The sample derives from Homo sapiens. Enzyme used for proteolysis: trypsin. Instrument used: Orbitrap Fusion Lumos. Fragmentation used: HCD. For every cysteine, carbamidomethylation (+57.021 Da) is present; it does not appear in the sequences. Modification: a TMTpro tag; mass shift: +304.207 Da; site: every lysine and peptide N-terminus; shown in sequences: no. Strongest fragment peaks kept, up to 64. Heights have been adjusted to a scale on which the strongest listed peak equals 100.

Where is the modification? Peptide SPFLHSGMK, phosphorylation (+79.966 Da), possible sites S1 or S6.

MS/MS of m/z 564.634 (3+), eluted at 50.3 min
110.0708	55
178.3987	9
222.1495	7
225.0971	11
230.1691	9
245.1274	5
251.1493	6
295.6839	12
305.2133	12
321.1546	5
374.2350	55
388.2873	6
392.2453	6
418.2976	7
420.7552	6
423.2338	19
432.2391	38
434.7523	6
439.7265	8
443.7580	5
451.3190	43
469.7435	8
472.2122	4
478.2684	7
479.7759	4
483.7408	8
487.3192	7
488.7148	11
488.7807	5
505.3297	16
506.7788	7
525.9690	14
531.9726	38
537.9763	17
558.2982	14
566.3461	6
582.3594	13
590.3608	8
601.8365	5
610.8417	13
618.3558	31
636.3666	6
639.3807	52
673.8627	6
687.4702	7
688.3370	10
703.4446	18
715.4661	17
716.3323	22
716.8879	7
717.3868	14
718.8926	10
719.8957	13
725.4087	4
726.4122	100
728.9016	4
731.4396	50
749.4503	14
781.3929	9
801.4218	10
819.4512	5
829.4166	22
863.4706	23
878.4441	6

Placement on S1 fits y5++ at 432.2391, y4 at 726.4122 and y5 at 863.4706; placement on S6 does not. S[+79.9663]PFLHSGMK, with S1 as the site.

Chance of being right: 0.99
Interpreted peaks: {"y1": 451.3190, "y2": 582.3594, "y3": 639.3807, "y4": 726.4122, "y5": 863.4706, "y5++": 432.2391, "y6++": 488.7807, "y8++": 610.8417, "b1": 472.2122, "b3": 716.3323, "b4": 829.4166, "b5++": 483.7408, "y5-H2O++": 423.2338, "y6-H2O++": 479.7759, "y8-H2O++": 601.8365, "b3-H3PO4": 618.3558, "b4-H3PO4": 731.4396, "b5-H3PO4++": 434.7523, "b6-H3PO4++": 478.2684, "b7-H3PO4++": 506.7788, "a3": 688.3370, "a4": 801.4218, "parent-H3PO4+++": 531.9726, "internal-HS": 225.0971, "internal-PF": 245.1274, "internal-LH": 251.1493, "imm H": 110.0708, "tag ion": 305.2133}